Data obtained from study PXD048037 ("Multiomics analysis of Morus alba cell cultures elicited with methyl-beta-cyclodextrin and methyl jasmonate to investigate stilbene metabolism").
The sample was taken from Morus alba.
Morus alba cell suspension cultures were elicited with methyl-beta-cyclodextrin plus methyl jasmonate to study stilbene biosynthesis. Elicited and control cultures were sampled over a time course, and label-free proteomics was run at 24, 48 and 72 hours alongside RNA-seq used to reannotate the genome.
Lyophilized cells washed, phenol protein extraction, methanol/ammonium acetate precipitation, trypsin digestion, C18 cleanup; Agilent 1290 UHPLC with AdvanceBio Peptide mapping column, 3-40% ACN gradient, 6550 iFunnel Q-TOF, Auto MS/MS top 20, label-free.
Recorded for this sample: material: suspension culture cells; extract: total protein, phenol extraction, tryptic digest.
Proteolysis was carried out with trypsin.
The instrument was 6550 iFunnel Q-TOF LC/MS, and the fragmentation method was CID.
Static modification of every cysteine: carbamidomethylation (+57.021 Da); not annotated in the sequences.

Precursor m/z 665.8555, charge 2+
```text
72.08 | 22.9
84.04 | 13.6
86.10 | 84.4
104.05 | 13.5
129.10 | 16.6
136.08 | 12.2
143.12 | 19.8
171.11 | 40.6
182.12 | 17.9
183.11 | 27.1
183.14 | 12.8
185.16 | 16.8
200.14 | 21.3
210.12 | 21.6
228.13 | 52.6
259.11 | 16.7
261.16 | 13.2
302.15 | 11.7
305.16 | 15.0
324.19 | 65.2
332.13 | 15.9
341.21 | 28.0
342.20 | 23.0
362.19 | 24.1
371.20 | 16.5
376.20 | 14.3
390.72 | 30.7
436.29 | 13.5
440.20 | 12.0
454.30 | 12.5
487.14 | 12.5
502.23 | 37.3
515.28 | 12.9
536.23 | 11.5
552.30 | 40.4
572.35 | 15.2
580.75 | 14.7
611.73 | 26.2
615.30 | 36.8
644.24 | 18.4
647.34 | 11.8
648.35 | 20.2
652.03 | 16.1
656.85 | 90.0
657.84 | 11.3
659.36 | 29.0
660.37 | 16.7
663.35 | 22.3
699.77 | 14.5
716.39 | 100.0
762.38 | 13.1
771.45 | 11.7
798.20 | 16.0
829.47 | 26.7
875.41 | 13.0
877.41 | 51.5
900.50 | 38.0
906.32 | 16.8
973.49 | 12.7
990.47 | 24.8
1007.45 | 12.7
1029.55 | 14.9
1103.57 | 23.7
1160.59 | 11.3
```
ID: QVLIDFQENPK
Confidence: confident, 99%
Could also be: nothing close
Theoretical neutral mass: 1329.6929 Da
Error: +2.7 ppm
Explained intensity: 48%
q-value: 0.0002
Source protein: Heat shock protein STI (L484_019004, W9R4M6)
Neutral mass: 1329.696 Da
Interpreted peaks:
716.39: b6
656.85: prec-18^2
86.10: L/I immonium
324.19: b3-17
228.13: b2
877.41: y7
552.30: y9^2
615.30: y5
341.21: b3
990.47: y8
1103.57: y9
342.20: LID internal
72.08: V immonium
210.12: b2-18
200.14: a2
436.29: b4-18
762.38: y6
973.49: b8
454.30: b4